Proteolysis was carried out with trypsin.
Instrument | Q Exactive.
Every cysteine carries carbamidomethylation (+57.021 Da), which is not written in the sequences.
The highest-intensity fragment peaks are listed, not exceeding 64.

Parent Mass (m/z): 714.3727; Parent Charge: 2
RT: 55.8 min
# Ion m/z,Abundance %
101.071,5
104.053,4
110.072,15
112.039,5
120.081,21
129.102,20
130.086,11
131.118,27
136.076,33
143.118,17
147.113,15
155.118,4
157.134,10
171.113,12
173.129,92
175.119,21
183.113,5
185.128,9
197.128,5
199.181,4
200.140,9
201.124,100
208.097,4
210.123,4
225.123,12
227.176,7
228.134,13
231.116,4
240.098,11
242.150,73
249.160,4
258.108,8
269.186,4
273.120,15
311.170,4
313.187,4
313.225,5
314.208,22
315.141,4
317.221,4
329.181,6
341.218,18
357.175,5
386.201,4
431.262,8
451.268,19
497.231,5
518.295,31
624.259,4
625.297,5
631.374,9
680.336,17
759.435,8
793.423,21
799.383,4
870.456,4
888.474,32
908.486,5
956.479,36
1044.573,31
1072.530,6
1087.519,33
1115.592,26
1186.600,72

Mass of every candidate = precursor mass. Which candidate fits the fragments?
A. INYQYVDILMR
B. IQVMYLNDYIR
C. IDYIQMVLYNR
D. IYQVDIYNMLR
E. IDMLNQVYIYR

Result: B, IQVMYLNDYIR.

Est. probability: 0.99
Peak labels: 101.071 -> immonium Q; 104.053 -> immonium M; 136.076 -> immonium Y; 175.119 -> y1; 225.123 -> b2-NH3; 242.150 -> b2; 313.225 -> a3; 341.218 -> b3; 451.268 -> y3; 680.336 -> y5; 793.423 -> y6; 956.479 -> y7; 1087.519 -> y8; 1186.600 -> y9
Likely co-fragmented peptide: SLLAGVEQISNAVK/2 at m/z 714.91, with 147.113 -> y1; 201.124 -> b2; 314.208 -> b3; 317.221 -> y3; 431.262 -> y4; 518.295 -> y5; 631.374 -> y6; 759.435 -> y7; 888.474 -> y8; 1044.573 -> y10